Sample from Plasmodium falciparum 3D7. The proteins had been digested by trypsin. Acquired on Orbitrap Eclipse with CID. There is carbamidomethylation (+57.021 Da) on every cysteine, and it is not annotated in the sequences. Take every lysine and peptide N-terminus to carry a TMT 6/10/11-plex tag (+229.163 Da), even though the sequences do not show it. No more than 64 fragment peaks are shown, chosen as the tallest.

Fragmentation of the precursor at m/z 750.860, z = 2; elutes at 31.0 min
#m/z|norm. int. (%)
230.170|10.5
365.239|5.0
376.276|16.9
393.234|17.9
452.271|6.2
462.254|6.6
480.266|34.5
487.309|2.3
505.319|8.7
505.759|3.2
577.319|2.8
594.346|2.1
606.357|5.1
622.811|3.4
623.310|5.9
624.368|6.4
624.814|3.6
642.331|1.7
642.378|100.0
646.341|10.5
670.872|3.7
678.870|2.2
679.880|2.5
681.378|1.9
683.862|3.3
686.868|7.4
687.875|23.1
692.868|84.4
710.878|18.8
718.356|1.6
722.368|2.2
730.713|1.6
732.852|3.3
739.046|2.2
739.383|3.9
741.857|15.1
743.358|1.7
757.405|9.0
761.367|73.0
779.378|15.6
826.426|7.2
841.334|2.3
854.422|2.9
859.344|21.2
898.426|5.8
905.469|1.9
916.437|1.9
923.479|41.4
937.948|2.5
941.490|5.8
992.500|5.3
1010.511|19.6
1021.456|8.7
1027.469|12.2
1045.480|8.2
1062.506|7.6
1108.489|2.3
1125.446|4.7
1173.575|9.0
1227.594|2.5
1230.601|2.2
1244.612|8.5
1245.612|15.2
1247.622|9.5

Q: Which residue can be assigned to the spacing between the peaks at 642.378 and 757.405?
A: The observed gap, 115.027, agrees with the residue mass of aspartate (D), 115.027.

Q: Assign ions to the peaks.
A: 376.276 is y1, 505.319 is y2, 642.378 is y3, 757.405 is y4, 1021.456 is y6, 1108.489 is y7, 393.234 is b1, 480.266 is b2, 577.319 is b3, 859.344 is b5, 1125.446 is b7, 487.309 is y2-H2O, 624.368 is y3-H2O, 826.426 is y5-H3PO4, 923.479 is y6-H3PO4, 1010.511 is y7-H3PO4, 505.759 is y7-H3PO4(2+), 462.254 is b2-H2O, 646.341 is b4-H3PO4, 761.367 is b5-H3PO4, 841.334 is b5-H2O, 898.426 is b6-H3PO4, 1027.469 is b7-H3PO4, 365.239 is a1, 452.271 is a2, 741.857 is p-H2O(2+), 230.170 is whole tag

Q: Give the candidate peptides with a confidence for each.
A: YSPS[+79.9663]DHEK, confident

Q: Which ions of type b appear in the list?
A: b1, b2, b3, b5 and b7.

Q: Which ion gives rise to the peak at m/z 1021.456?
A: Ion: y6. m/z: 1021.456. Corresponds to the last 6 residues (PSDHEK), charge 1+.

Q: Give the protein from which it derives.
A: Ubiquitin carboxyl-terminal hydrolase 1, putative (PF3D7_0104300, Q8I296), residues 1102 to 1109.